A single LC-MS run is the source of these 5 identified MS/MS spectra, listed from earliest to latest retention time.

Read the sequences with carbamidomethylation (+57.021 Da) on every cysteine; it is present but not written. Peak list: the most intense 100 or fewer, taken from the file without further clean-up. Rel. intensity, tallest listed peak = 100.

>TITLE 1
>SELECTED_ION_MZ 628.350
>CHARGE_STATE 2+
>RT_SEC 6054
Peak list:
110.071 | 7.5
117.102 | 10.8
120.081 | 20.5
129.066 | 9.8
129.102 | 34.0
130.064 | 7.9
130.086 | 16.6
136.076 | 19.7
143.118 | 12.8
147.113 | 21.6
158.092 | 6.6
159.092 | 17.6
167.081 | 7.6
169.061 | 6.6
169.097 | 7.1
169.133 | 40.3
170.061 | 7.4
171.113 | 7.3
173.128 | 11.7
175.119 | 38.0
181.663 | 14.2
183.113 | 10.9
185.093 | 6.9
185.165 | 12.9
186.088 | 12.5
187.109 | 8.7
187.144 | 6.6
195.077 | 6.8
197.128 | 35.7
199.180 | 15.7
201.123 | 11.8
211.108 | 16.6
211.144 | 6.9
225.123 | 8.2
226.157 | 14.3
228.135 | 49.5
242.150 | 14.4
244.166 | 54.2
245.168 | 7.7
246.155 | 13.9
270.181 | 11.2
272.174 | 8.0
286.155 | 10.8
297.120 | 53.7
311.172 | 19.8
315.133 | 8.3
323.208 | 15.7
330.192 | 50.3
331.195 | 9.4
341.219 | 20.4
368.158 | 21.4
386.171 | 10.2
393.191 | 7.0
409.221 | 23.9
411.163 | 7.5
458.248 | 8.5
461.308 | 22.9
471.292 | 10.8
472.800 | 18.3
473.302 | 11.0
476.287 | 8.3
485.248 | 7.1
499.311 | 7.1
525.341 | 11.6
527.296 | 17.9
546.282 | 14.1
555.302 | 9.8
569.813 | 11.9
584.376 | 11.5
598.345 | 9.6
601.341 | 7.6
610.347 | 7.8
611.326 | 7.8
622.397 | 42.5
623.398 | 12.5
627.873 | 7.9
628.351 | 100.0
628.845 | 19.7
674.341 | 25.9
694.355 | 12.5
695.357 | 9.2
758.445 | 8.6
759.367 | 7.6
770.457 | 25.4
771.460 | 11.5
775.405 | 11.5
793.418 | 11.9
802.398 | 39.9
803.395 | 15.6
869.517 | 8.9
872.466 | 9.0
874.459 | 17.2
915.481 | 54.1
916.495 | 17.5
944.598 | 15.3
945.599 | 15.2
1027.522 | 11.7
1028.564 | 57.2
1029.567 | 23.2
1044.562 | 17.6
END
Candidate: VQLLQQHYAR, 99%
PTMs: none
Bond coverage: 8 of 9
Observed mass: 1254.685 Da
Annotated peaks: 628.351 [prec^2], 1028.564 [y(8)], 915.481 [y(7)], 228.135 [b(2)], 802.398 [y(6)], 175.119 [y(1)], 674.341 [y(5)], 409.221 [y(3)], 1029.567 [y(8) 13C], 341.219 [b(3)], 136.076 [Imm-Y], 211.108 [b(2)-NH3], 323.208 [b(3)-H2O], 803.395 [y(6) 13C], 546.282 [y(4)], 246.155 [y(2)], 458.248 [y(7)^2], 110.071 [Imm-H], 393.191 [y(6)-NH3^2], 158.092 [y(1)-NH3]

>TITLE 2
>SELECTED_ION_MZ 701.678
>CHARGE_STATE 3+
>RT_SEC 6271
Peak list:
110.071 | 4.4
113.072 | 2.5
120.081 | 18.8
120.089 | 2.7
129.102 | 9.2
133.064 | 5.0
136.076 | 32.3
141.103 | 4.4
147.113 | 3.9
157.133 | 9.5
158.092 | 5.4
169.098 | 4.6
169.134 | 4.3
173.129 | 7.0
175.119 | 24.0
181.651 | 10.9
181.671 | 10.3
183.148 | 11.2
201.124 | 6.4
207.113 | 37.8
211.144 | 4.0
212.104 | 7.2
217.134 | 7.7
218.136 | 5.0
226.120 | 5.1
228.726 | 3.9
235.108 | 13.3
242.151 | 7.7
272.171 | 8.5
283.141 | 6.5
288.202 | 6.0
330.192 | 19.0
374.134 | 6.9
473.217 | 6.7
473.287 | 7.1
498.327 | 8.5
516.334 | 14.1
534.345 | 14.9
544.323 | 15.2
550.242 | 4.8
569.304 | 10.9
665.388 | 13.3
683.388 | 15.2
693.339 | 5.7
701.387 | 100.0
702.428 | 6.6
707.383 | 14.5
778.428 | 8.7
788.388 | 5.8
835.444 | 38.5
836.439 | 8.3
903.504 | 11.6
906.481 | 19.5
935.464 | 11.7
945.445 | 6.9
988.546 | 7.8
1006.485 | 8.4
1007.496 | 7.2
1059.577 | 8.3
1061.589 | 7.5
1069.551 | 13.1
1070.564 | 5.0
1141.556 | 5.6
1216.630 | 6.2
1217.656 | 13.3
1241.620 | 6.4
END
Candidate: SFGSDPATVTAYAGAYAQGLR, 99%
PTMs: none
Bond coverage: 11 of 20
Observed mass: 2102.012 Da
Annotated peaks: 835.444 [y(8)], 207.113 [a(2)], 136.076 [Imm-Y], 175.119 [y(1)], 906.481 [y(9)], 120.081 [Imm-F], 544.323 [y(5)], 707.383 [y(6)], 235.108 [b(2)], 1069.551 [y(10)], 778.428 [y(7)], 473.287 [y(4)], 173.129 [int TV-CO], 945.445 [b(10)-H2O], 1241.620 [y(12)], 201.124 [int TV], 288.202 [y(2)], 158.092 [y(1)-NH3], 169.098 [int PA], 141.103 [int PA-CO]

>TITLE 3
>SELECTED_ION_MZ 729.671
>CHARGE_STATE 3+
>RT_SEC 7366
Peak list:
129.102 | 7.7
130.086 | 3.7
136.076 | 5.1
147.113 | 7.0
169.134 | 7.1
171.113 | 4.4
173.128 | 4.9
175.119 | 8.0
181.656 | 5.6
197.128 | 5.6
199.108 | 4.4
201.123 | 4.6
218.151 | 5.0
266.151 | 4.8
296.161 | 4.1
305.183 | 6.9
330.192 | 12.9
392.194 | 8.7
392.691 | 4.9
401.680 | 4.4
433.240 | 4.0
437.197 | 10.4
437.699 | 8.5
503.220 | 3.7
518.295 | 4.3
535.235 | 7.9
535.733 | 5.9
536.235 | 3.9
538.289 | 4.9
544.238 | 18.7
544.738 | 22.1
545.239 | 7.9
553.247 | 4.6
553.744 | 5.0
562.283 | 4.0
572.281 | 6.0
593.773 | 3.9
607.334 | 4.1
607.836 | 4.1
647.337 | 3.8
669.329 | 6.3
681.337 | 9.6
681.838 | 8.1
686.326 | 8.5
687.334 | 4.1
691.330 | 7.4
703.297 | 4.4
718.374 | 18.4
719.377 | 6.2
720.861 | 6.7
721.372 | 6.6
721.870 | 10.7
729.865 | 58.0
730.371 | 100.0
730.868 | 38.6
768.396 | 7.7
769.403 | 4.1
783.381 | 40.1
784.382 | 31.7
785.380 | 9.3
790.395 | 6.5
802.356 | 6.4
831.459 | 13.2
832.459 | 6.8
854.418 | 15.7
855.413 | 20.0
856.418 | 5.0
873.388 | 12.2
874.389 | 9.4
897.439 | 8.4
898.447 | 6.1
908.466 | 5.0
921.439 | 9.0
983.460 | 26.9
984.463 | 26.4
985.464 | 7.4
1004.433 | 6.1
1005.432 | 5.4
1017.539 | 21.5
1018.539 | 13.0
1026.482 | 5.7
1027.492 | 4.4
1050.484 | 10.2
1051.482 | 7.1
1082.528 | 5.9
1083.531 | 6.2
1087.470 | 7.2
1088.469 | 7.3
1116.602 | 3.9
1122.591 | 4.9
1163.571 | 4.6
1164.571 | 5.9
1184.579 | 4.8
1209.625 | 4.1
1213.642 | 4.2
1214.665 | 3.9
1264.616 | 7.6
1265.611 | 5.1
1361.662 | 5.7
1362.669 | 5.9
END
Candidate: ESHPHDVAMTVEAPNYYAR, 99%
PTMs: none
Bond coverage: 10 of 18
Observed mass: 2185.991 Da
Annotated peaks: 783.381 [y(6)], 784.382 [y(6) 13C], 983.460 [y(8)], 984.463 [y(8) 13C], 544.738 [b(10)-H2O^2 13C], 544.238 [b(10)-H2O^2], 854.418 [y(7)], 873.388 [b(8)], 437.197 [b(8)^2], 874.389 [b(8) 13C], 785.380 [y(6) 13C2], 392.194 [y(6)^2], 437.699 [b(8)^2 13C], 686.326 [y(5)], 175.119 [y(1)], 545.239 [b(10)-H2O^2 13C2], 985.464 [y(8) 13C2], 1088.469 [b(10)-H2O 13C], 1087.470 [b(10)-H2O], 802.356 [b(7)], 1083.531 [y(9) 13C], 1004.433 [b(9)], 572.281 [y(4)], 1082.528 [y(9)], 1005.432 [b(9) 13C], 136.076 [Imm-Y], 553.744 [b(10)^2 13C], 553.247 [b(10)^2], 401.680 [b(7)^2], 687.334 [y(5) 13C], 593.773 [b(11)-H2O^2]

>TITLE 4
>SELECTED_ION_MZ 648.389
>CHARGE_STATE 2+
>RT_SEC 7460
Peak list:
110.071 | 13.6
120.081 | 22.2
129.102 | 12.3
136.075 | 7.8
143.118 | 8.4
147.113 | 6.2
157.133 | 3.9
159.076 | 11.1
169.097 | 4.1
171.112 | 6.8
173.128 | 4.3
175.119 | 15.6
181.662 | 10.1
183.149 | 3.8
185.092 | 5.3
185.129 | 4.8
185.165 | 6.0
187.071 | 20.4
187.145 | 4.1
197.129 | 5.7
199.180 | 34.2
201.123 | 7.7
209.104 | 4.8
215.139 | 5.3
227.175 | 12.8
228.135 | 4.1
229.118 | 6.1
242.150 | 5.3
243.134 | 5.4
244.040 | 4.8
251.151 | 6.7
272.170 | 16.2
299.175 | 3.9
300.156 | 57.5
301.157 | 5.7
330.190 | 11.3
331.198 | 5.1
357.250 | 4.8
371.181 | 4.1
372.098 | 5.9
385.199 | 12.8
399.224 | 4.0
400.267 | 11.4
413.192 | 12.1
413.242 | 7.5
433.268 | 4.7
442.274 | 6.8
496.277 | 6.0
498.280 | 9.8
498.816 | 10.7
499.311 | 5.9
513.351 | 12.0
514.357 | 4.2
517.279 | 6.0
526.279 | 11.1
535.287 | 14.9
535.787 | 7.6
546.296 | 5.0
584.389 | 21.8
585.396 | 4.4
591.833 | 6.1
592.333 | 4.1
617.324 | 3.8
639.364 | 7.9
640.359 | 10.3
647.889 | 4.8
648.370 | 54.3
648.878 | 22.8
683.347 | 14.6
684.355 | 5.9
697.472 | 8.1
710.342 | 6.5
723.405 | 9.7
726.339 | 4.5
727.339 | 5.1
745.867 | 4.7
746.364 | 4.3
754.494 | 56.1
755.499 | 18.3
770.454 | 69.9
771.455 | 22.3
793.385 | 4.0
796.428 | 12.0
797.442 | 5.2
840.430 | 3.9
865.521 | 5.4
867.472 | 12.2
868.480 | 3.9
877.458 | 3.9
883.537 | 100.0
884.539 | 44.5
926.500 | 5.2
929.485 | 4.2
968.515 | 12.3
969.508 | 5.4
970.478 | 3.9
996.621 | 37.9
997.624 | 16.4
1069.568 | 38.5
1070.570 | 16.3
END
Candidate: DALIEGLALKPR, 99%
PTMs: none
Bond coverage: 10 of 11
Observed mass: 1294.763 Da
Annotated peaks: 883.537 [y(8)], 300.156 [b(3)], 754.494 [y(7)], 884.539 [y(8) 13C], 996.621 [y(9)], 584.389 [y(5)], 187.071 [b(2)], 755.499 [y(7) 13C], 997.624 [y(9) 13C], 272.170 [y(2)], 175.119 [y(1)], 513.351 [y(4)], 400.267 [y(3)], 159.076 [a(2)], 498.816 [y(9)^2], 697.472 [y(6)], 413.242 [b(4)], 442.274 [y(8)^2], 301.157 [b(3) 13C], 865.521 [y(8)-H2O], 242.150 [int GLA], 433.268 [y(8)-H2O^2], 585.396 [y(5) 13C], 514.357 [y(4) 13C]
Probable second peptide in the scan: LITTALHELER, 2+, precursor 648.37. Ions: 227.175 [b(2)], 683.347 [y(5)], 796.428 [y(6)], 867.472 [y(7)], 968.515 [y(8)], 1069.568 [y(9)]

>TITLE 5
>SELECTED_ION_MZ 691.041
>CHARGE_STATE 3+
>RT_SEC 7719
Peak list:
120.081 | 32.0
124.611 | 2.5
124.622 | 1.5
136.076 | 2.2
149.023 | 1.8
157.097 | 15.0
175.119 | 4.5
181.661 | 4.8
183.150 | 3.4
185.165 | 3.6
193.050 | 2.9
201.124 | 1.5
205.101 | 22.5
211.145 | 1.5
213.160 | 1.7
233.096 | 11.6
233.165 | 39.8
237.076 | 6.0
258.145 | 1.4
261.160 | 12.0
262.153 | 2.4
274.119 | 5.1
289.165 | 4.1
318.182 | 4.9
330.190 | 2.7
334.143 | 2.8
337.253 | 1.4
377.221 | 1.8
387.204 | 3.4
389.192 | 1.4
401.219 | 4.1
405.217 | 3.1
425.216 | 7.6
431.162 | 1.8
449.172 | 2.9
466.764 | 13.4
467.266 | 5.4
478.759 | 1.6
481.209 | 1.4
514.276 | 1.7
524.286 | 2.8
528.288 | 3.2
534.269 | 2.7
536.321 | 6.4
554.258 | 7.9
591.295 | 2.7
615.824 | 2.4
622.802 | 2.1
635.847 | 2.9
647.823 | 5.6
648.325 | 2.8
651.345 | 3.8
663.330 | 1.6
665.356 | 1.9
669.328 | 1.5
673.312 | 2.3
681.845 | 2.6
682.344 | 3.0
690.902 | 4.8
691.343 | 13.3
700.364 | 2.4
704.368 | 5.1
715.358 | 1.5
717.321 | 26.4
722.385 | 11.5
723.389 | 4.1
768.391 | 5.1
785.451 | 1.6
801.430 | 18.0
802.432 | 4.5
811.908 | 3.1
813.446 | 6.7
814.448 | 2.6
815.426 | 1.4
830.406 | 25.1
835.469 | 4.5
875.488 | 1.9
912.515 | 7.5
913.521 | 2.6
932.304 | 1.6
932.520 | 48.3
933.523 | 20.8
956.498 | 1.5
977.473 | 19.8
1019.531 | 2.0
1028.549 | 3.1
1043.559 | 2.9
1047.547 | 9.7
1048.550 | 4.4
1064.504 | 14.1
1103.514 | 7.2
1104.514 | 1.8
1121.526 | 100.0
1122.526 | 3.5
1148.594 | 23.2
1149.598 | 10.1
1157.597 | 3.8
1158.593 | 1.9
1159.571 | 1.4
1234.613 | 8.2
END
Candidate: IREAETIVMNLPICGQVK, 90%
PTMs: only the fixed ones
Bond coverage: 7 of 17
Observed mass: 2070.101 Da
Annotated peaks: 801.430 [y(7)], 912.515 [b(8)], 813.446 [b(7)], 802.432 [y(7) 13C], 401.219 [y(7)^2], 1157.597 [b(10)], 1028.549 [y(9)], 1043.559 [b(9)], 635.847 [b(11)^2], 591.295 [y(5)], 913.521 [b(8) 13C], 814.448 [b(7) 13C], 700.364 [b(6)], 1158.593 [b(10) 13C], 785.451 [a(7)]
Probable second peptide in the scan: TMTDPIADFLTR, 2+, precursor 690.85. Ions: 175.119 [y(1)], 233.096 [b(2)], 334.143 [b(3)], 449.172 [b(4)], 536.321 [y(4)], 651.345 [y(5)], 722.385 [y(6)], 835.469 [y(7)], 932.520 [y(8)], 1047.547 [y(9)], 1148.594 [y(10)]

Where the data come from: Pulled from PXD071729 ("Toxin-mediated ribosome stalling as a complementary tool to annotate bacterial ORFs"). The specimen is from Mycobacterium tuberculosis H37Rv. Proteins were subjected to digestion with trypsin. The instrument in this experiment was Orbitrap Eclipse.